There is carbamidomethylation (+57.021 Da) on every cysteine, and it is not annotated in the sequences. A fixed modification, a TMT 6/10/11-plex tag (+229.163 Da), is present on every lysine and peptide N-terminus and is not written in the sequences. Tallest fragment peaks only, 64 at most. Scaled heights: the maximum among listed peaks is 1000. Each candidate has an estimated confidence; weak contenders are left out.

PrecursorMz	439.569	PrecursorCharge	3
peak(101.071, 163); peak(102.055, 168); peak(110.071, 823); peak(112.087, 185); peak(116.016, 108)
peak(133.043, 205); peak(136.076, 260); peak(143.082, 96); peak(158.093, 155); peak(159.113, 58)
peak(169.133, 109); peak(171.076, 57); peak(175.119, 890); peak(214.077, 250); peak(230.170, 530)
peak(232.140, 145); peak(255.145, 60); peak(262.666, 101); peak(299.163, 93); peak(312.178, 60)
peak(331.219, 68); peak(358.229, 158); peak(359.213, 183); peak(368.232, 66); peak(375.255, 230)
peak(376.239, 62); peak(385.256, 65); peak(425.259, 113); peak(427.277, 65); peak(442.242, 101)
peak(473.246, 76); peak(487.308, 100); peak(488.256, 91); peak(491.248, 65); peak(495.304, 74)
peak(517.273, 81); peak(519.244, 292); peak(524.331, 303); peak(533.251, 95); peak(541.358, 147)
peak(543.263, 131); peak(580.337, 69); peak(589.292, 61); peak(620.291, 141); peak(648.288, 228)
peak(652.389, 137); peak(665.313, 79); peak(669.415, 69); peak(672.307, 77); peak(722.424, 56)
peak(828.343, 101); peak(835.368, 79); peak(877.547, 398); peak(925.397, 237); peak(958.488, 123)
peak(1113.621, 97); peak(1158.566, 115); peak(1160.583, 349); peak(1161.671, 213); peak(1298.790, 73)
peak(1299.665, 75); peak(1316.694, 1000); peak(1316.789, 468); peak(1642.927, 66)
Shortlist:
#1 ECEQPIRR [confident]
Explained intensity: 46%
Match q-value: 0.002
Protein: Pericentrin (PCNT, O95613)
Protein positions: 1251-1258
Observed mass: 1315.685 Da
Peaks accounted for:
101.071	immonium Q
102.055	immonium E
112.087	immonium R-NH3
133.043	immonium C(cam)
158.093	y1-NH3
175.119	y1
230.170	cleaved tag
262.666	y4-NH3^2
331.219	y2
359.213	b1
427.277	y3-NH3
491.248	a2
495.304	int. QPIR
519.244	b2
524.331	y4-NH3
541.358	y4
620.291	a3
648.288	b3
652.389	y5-NH3
669.415	y5
958.488	y7
1316.694	parent

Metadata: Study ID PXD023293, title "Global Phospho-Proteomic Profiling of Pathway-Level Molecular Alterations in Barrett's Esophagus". Sample: Homo sapiens. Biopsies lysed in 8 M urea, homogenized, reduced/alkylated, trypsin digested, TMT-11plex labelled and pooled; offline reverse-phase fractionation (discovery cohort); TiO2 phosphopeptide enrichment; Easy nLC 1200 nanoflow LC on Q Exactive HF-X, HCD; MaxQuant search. The sample: material: esophageal biopsy; multiplexed: Barrett's esophagus, paired adjacent normal and non-Barrett's control biopsies. Proteins were proteolysed with trypsin. The mass spectrometer was Q Exactive HF-X. These are deconvoluted peaks, so an ion of higher charge, the precursor included, can appear at its 1+ m/z.